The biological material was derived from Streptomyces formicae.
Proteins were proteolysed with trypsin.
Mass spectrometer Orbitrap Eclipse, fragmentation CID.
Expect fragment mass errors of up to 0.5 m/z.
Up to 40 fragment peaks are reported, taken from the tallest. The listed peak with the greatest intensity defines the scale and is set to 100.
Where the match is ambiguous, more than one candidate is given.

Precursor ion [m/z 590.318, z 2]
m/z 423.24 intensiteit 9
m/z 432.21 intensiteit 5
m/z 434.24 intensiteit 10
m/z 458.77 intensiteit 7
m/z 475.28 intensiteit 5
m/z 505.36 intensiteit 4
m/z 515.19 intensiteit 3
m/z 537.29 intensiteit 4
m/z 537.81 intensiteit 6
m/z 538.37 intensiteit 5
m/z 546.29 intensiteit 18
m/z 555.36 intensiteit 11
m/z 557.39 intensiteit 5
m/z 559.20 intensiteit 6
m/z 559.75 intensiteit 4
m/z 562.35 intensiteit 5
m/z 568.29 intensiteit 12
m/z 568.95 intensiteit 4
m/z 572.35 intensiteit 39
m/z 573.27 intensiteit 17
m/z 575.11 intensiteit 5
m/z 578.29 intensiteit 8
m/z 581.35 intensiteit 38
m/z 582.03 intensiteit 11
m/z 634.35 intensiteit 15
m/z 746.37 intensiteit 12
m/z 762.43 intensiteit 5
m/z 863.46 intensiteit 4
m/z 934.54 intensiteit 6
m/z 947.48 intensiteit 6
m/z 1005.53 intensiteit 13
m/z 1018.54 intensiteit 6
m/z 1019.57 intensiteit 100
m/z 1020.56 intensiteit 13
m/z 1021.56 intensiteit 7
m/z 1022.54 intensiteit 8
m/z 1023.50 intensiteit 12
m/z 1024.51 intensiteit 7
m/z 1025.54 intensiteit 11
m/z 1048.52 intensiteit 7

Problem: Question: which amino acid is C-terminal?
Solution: R = arginine.

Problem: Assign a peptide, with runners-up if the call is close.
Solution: [TMTpro]-EAEQTAAR
Chance of being right: 0.99

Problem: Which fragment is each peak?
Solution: 546.29: y5, 746.37: y7, 434.24: b1, 505.36: b2, 634.35: b3, 762.43: b4, 863.46: b5, 934.54: b6, 1005.53: b7, 581.35: p-H2O^2

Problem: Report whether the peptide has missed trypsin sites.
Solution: Missed cleavages: none.

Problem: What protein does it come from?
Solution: Uncharacterized protein (KY5_0716, A0A291Q2N8), residues 925 to 932.